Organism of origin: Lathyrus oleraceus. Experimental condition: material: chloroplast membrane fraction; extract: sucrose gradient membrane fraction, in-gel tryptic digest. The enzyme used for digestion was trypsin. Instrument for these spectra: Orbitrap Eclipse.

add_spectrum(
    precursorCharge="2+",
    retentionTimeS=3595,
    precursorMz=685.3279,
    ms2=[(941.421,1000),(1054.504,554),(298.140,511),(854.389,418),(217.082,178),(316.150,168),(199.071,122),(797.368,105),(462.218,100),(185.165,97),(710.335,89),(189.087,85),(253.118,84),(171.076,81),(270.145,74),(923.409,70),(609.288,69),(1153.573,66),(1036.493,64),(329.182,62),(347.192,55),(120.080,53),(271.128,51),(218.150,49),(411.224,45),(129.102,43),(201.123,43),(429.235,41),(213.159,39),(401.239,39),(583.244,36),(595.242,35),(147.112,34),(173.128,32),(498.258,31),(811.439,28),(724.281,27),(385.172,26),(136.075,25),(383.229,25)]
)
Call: N[Deamidated]TVLSGSTFDEAK
Confidence: very high, 99%
PTMs: deamidation on N1; Calculated monoisotopic mass: 1368.6409 Da; Backbone bonds with an ion: 11 of 12; Measured neutral mass: 1368.641 Da; Residues the ladder does not order: N1-T2
Identified fragments: y1 = 147.112, y2 = 218.150, y3 = 347.192, y4 = 462.218, y5 = 609.288, y6 = 710.335, y7 = 797.368, y8 = 854.389, y9 = 941.421, y10 = 1054.504, y11 = 1153.573, b2 = 217.082, b3 = 316.150, b4 = 429.235, y1-H2O = 129.102, y2-NH3 = 201.123, y3-H2O = 329.182, y9-H2O = 923.409, y10-H2O = 1036.493, b2-H2O = 199.071, b3-H2O = 298.140, b4-H2O = 411.224, b5-H2O = 498.258, a2 = 189.087, a4 = 401.239, int. VL-CO = 185.165, int. VL = 213.159, immonium F = 120.080